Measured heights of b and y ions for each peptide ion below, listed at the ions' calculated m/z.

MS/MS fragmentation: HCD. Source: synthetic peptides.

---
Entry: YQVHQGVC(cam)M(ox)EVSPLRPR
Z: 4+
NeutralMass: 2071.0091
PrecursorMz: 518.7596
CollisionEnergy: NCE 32
ions:
- [175.119, 6.2, "y1"]
- [264.632, 1.6, "b4^2"]
- [272.172, 15.6, "y2"]
- [292.129, 53.1, "b2"]
- [319.708, 12.5, "y5^2"]
- [328.661, 4.7, "b5^2"]
- [357.172, 9.4, "b6^2"]
- [363.224, 32.8, "y6^2"]
- [391.198, 7.8, "b3"]
- [406.706, 6.2, "b7^2"]
- [412.759, 67.2, "y7^2"]
- [420.878, 32.8, "y10^3"]
- [477.280, 84.4, "y8^2"]
- [486.721, 1.6, "b8^2"]
- [528.257, 18.8, "b4"]
- [550.798, 75.0, "y9^2"]
- [561.280, 53.1, "y14^3"]
- [594.303, 32.8, "y15^3"]
- [630.813, 100.0, "y10^2"]
- [636.989, 7.8, "y16^3"]
- [638.410, 12.5, "y5"]
- [656.315, 6.2, "b5"]
- [680.347, 10.9, "y11^2"]
- [708.858, 46.9, "y12^2"]
- [713.337, 32.8, "b6"]
- [725.442, 9.4, "y6"]
- [772.887, 54.7, "y13^2"]
- [812.405, 26.6, "b7"]
- [841.417, 14.1, "y14^2"]
- [972.436, 1.6, "b8"]

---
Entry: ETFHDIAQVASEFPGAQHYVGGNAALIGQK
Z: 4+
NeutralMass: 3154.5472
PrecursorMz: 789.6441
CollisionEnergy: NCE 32
ions:
- [147.113, 8.0, "y1"]
- [275.171, 3.0, "y2"]
- [332.193, 26.0, "y3"]
- [372.172, 1.0, "b6^2"]
- [407.690, 3.0, "b7^2"]
- [443.242, 1.0, "y13^3"]
- [445.277, 13.0, "y4"]
- [471.719, 25.0, "b8^2"]
- [515.225, 3.0, "b4"]
- [521.254, 22.0, "b9^2"]
- [556.772, 5.0, "b10^2"]
- [558.361, 7.0, "y5"]
- [560.965, 13.0, "y17^3"]
- [600.288, 3.0, "b11^2"]
- [609.988, 2.0, "y18^3"]
- [629.398, 6.0, "y6"]
- [630.252, 7.0, "b5"]
- [664.359, 4.0, "y13^2"]
- [700.435, 15.0, "y7"]
- [728.389, 1.0, "y14^2"]
- [743.336, 13.0, "b6"]
- [763.907, 2.0, "y15^2"]
- [781.401, 4.0, "y23^3"]
- [792.418, 13.0, "y16^2"]
- [814.373, 25.0, "b7"]
- [815.381, 9.0, "b15^2"]
- [840.944, 100.0, "y17^2"]
- [914.479, 29.0, "y18^2"]
- [928.521, 18.0, "y10"]
- [942.432, 50.0, "b8"]
- [979.000, 7.0, "y19^2"]
- [1009.509, 1.0, "y29^3"]
- [1022.516, 30.0, "y20^2"]
- [1027.589, 11.0, "y11"]
- [1041.500, 15.0, "b9"]
- [1058.035, 17.0, "y21^2"]
- [1107.569, 7.0, "y22^2"]
- [1112.537, 6.0, "b10"]
- [1114.524, 1.0, "b20^2"]
- [1171.598, 7.0, "y23^2"]
- [1190.653, 10.0, "y12"]
- [1199.569, 2.0, "b11"]
- [1228.567, 22.0, "b23^2"]
- [1327.712, 6.0, "y13"]
- [1680.882, 1.0, "y17"]

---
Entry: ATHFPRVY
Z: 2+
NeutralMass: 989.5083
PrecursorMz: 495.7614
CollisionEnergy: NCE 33
ions:
- [173.092, 5.0, "b2"]
- [182.081, 18.0, "y1"]
- [281.150, 2.0, "y2"]
- [310.151, 28.0, "b3"]
- [355.690, 4.0, "b6^2"]
- [409.719, 68.0, "y6^2"]
- [437.251, 3.0, "y3"]
- [457.219, 4.0, "b4"]
- [460.243, 2.0, "y7^2"]
- [534.303, 100.0, "y4"]
- [681.372, 94.0, "y5"]
- [818.431, 22.0, "y6"]

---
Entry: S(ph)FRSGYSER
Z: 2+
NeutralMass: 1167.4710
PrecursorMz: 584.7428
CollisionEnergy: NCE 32
ions:
- [175.119, 45.0, "y1"]
- [304.162, 3.0, "y2"]
- [391.194, 3.0, "y3"]
- [427.709, 10.0, "y7^2"]
- [501.244, 100.0, "y8^2"]
- [554.257, 4.0, "y4"]
- [611.278, 8.0, "y5"]
- [698.310, 29.0, "y6"]

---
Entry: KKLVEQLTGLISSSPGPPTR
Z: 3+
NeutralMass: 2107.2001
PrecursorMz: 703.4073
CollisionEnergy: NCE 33
ions:
- [129.102, 31.0, "b2^2"]
- [175.119, 28.0, "y1"]
- [235.640, 12.0, "y4^2"]
- [257.197, 4.0, "b2"]
- [276.167, 1.0, "y2"]
- [312.677, 37.0, "y6^2"]
- [356.193, 7.0, "y7^2"]
- [363.729, 1.0, "b6^2"]
- [370.281, 3.0, "b3"]
- [373.219, 4.0, "y3"]
- [420.271, 2.0, "b7^2"]
- [469.350, 5.0, "b4"]
- [470.272, 17.0, "y4"]
- [499.306, 11.0, "b9^2"]
- [527.294, 19.0, "y5"]
- [555.848, 18.0, "b10^2"]
- [598.392, 6.0, "b5"]
- [612.390, 4.0, "b11^2"]
- [624.346, 100.0, "y6"]
- [655.906, 2.0, "b12^2"]
- [699.422, 1.0, "b13^2"]
- [711.378, 25.0, "y7"]
- [726.451, 5.0, "b6"]
- [798.410, 33.0, "y8"]
- [820.436, 2.0, "y16^2"]
- [839.535, 6.0, "b7"]
- [885.442, 80.0, "y9"]
- [940.583, 2.0, "b8"]
- [997.604, 12.0, "b9"]
- [998.527, 20.0, "y10"]
- [1110.688, 19.0, "b10"]
- [1168.632, 6.0, "y12"]
- [1223.772, 3.0, "b11"]
- [1269.680, 2.0, "y13"]

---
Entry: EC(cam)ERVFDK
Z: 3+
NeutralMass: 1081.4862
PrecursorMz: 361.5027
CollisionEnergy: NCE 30
ions:
- [147.113, 100.0, "y1"]
- [205.108, 4.0, "y3^2"]
- [262.140, 75.0, "y2"]
- [290.081, 4.0, "b2"]
- [332.692, 56.0, "y5^2"]
- [397.214, 66.0, "y6^2"]
- [409.208, 50.0, "y3"]
- [477.229, 26.0, "y7^2"]
- [508.277, 14.0, "y4"]
- [575.224, 2.0, "b4"]
- [793.420, 2.0, "y6"]

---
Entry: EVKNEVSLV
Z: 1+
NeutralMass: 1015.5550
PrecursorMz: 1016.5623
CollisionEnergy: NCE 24
ions:
- [471.256, 31.0, "b4"]
- [600.299, 33.0, "b5"]
- [660.356, 11.0, "y6"]
- [699.367, 86.0, "b6"]
- [786.399, 17.0, "b7"]
- [788.451, 37.0, "y7"]
- [887.520, 12.0, "y8"]
- [899.483, 100.0, "b8"]

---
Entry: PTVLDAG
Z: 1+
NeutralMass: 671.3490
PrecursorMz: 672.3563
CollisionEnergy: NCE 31
ions:
- [199.108, 30.0, "b2"]
- [262.103, 10.0, "y3"]
- [298.176, 99.0, "b3"]
- [375.187, 7.0, "y4"]
- [411.260, 58.0, "b4"]
- [474.256, 17.0, "y5"]
- [526.287, 100.0, "b5"]
- [597.324, 40.0, "b6"]

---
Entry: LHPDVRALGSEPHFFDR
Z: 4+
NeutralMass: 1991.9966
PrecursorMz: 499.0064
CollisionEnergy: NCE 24
ions:
- [175.119, 2.0, "y1"]
- [251.150, 33.0, "b2"]
- [361.174, 1.0, "y5^2"]
- [409.701, 18.0, "y6^2"]
- [437.214, 1.0, "y3"]
- [463.230, 8.0, "b4"]
- [470.581, 1.0, "b13^3"]
- [510.932, 34.0, "y13^3"]
- [581.625, 100.0, "y15^3"]
- [584.283, 4.0, "y4"]
- [588.312, 7.0, "b11^2"]
- [627.311, 1.0, "y16^3"]

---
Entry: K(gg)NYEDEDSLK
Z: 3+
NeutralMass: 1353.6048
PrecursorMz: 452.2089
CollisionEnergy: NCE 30
ions:
- [147.113, 28.0, "y1"]
- [260.197, 12.0, "y2"]
- [347.229, 24.0, "y3"]
- [353.666, 1.0, "y6^2"]
- [357.188, 32.0, "b2"]
- [462.256, 32.0, "y4"]
- [520.251, 43.0, "b3"]
- [591.298, 29.0, "y5"]
- [649.294, 3.0, "b4"]
- [706.325, 100.0, "y6"]
- [764.321, 3.0, "b5"]
- [835.368, 30.0, "y7"]
- [998.431, 6.0, "y8"]

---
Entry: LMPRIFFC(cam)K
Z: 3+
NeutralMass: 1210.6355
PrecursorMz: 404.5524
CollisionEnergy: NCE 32
ions:
- [147.113, 27.0, "y1"]
- [245.132, 6.0, "b2"]
- [307.143, 34.0, "y2"]
- [435.736, 2.0, "y6^2"]
- [454.212, 9.0, "y3"]
- [484.263, 100.0, "y7^2"]
- [498.286, 5.0, "b4"]
- [549.783, 14.0, "y8^2"]
- [601.280, 4.0, "y4"]
- [714.364, 4.0, "y5"]
- [870.465, 1.0, "y6"]
- [967.518, 3.0, "y7"]

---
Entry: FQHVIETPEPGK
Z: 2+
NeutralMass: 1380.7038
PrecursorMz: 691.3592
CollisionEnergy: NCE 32
ions:
- [147.113, 12.0, "y1"]
- [204.134, 12.0, "y2"]
- [276.134, 7.0, "b2"]
- [301.187, 100.0, "y3"]
- [413.193, 47.0, "b3"]
- [430.230, 2.0, "y4"]
- [485.266, 2.0, "y9^2"]
- [512.262, 20.0, "b4"]
- [527.282, 22.0, "y5"]
- [553.796, 32.0, "y10^2"]
- [625.346, 10.0, "b5"]
- [628.330, 12.0, "y6"]
- [754.388, 8.0, "b6"]
- [757.373, 10.0, "y7"]
- [855.436, 8.0, "b7"]
- [870.457, 32.0, "y8"]
- [969.525, 18.0, "y9"]
- [1081.531, 6.0, "b9"]
- [1106.584, 12.0, "y10"]

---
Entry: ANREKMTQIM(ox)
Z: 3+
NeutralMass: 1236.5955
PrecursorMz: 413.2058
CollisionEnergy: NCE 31
ions:
- [166.053, 100.0, "y1"]
- [186.087, 3.0, "b2"]
- [279.137, 10.0, "y2"]
- [300.167, 4.0, "b5^2"]
- [342.188, 8.0, "b3"]
- [365.687, 11.0, "b6^2"]
- [416.211, 7.0, "b7^2"]
- [471.231, 20.0, "b4"]
- [480.240, 19.0, "b8^2"]
- [536.782, 5.0, "b9^2"]
- [599.326, 15.0, "b5"]
- [730.366, 5.0, "b6"]
- [831.414, 2.0, "b7"]
- [959.473, 5.0, "b8"]